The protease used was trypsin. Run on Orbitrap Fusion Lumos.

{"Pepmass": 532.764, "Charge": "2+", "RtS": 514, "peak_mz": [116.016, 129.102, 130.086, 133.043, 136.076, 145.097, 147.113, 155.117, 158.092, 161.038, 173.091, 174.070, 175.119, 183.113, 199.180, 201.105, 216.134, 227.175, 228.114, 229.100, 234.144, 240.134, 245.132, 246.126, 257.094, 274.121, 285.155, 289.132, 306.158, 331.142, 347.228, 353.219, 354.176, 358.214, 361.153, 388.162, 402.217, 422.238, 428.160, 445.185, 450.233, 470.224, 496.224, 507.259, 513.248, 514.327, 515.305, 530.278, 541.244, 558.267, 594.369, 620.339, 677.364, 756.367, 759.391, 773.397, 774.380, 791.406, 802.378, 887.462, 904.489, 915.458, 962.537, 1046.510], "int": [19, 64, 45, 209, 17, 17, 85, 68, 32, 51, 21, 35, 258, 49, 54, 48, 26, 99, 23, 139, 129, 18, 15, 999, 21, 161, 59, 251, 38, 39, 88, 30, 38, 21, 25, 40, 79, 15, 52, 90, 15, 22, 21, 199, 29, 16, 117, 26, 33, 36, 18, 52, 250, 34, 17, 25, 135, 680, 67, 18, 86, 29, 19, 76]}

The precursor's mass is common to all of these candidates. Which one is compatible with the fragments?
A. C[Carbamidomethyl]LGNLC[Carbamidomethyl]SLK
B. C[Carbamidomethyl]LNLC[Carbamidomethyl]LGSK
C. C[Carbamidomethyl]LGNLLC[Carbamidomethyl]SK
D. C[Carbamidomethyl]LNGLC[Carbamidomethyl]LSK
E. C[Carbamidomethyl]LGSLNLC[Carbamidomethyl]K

Which one? D, C[Carbamidomethyl]LNGLC[Carbamidomethyl]LSK.

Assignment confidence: 99%
Fragment ions: 129.10 -> y1-H2O; 130.09 -> y1-NH3; 133.04 -> a1; 147.11 -> y1; 216.13 -> y2-H2O; 234.14 -> y2; 246.13 -> a2; 274.12 -> b2; 285.16 -> internal LNG; 331.14 -> internal GLC[Carbamidomethyl]; 347.23 -> y3; 361.15 -> internal C[Carbamidomethyl]LS; 388.16 -> b3; 428.16 -> b4-NH3; 445.19 -> b4; 507.26 -> y4; 530.28 -> a5; 541.24 -> b5-NH3; 558.27 -> b5; 620.34 -> y5; 677.36 -> y6; 773.40 -> y7-H2O; 774.38 -> y7-NH3; 791.41 -> y7; 887.46 -> y8-NH3; 904.49 -> y8